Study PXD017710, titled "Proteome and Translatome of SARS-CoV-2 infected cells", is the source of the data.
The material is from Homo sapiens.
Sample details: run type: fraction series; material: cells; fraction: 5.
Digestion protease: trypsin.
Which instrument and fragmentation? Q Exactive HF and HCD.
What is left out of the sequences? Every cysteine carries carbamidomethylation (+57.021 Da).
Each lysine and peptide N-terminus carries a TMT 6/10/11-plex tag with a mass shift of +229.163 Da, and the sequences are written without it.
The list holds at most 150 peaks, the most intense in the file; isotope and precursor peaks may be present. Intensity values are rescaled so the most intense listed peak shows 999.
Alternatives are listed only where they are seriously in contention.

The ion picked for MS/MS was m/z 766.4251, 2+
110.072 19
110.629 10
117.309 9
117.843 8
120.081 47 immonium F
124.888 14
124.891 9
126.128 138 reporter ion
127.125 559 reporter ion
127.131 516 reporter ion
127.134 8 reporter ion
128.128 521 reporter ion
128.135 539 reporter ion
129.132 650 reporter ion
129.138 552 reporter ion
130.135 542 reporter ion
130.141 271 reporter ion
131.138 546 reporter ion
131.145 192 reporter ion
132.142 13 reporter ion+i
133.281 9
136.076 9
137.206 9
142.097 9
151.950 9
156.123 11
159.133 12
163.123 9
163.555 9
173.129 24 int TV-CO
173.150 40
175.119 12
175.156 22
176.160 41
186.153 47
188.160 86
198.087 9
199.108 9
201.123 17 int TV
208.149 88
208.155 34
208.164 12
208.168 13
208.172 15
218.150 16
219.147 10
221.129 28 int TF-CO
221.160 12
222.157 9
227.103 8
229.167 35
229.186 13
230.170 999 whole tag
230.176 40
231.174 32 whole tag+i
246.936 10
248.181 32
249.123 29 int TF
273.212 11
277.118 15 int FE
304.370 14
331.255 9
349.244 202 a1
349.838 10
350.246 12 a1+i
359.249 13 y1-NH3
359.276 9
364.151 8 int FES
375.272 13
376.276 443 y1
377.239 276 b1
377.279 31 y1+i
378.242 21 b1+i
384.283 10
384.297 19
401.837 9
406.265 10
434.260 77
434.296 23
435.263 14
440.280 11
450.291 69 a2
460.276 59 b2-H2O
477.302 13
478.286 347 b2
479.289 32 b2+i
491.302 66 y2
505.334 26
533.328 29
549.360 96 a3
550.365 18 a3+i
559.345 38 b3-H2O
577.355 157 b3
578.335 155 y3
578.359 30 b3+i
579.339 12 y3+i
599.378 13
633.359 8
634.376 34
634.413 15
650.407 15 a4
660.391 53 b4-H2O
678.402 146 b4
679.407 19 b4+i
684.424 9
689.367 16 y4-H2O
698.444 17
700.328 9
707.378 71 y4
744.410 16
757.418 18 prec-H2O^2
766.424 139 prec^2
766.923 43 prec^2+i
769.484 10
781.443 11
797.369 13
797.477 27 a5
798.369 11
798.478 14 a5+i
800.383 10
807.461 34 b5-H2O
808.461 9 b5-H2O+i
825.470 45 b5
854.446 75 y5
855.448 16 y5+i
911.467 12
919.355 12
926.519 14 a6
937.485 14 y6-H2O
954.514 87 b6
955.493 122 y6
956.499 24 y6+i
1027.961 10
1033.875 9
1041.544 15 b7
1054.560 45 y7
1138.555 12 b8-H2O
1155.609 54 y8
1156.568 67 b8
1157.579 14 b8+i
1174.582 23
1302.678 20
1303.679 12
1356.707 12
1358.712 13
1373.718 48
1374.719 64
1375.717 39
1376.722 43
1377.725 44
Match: FTVTFESDK (99%)
Modifications: only the fixed ones
Monoisotopic mass: 1530.8336 Da
Error: +1.4 ppm
Intensity explained: 86%
Cleavages seen: 8 of 8
Protein: Galectin-2 (LGALS2, P05162)
Protein positions: 84-92
Species: Homo sapiens
Neutral mass: 1530.836 Da